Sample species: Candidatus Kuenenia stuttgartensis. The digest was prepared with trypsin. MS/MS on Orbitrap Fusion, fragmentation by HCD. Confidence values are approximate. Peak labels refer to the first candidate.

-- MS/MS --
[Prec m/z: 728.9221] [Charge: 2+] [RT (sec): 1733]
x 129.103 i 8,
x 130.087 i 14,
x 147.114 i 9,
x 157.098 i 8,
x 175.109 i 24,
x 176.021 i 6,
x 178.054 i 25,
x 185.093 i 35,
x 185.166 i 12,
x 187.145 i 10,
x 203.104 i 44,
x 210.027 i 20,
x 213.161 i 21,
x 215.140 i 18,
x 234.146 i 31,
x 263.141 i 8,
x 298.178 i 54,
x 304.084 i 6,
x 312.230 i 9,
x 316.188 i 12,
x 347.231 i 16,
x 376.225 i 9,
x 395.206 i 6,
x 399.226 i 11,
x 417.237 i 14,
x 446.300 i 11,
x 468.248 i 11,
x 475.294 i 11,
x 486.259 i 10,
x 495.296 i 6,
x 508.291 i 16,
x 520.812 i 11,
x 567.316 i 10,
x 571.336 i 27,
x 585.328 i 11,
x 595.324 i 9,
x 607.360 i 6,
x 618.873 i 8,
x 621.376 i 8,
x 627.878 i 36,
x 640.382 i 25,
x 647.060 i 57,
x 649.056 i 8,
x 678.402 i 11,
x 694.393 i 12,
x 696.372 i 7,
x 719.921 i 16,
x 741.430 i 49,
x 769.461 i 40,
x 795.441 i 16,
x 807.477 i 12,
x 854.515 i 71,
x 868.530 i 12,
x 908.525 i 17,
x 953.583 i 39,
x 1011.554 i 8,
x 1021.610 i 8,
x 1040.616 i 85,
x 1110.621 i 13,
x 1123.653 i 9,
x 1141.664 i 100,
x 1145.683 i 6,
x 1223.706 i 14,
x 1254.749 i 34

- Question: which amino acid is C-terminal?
  Lysine (K)

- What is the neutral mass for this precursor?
  1455.830 Da, where the mass equals 2 times (m/z − 1.00728).

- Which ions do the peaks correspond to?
  y1+ = 147.11, y2+ = 234.15, y3+ = 347.23, y4+ = 446.30, y5+ = 640.38, y6+ = 741.43, y7+ = 854.52, y8+ = 953.58, y9+ = 1040.62, y9++ = 520.81, y10+ = 1141.66, y10++ = 571.34, y11+ = 1254.75, y11++ = 627.88, y12++ = 678.40, b2+ = 203.10, b3+ = 316.19, b4+ = 417.24, b9+ = 1011.55, b10+ = 1110.62, b11+ = 1223.71, y1-H2O+ = 129.10, y1-NH3+ = 130.09, y10-H2O+ = 1123.65, y11-H2O++ = 618.87, b2-H2O+ = 185.09, b3-H2O+ = 298.18, b4-H2O+ = 399.23, b5-H2O+ = 486.26, b6-H2O+ = 585.33, a2+ = 175.11, precursor-H2O++ = 719.92, internal-VI-CO = 185.17, internal-TL-CO = 187.15, internal-VI = 213.16, internal-TL = 215.14, internal-TH[Carbamidomethyl]V = 395.21, internal-VITH[Carbamidomethyl] = 508.29

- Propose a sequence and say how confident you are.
  TTLTSVITH[Carbamidomethyl]VLSK (90%)

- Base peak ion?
  m/z 1141.664 = y10+; the last 10 residues (TSVITHVLSK), charge 1+.

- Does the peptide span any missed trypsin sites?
  None present.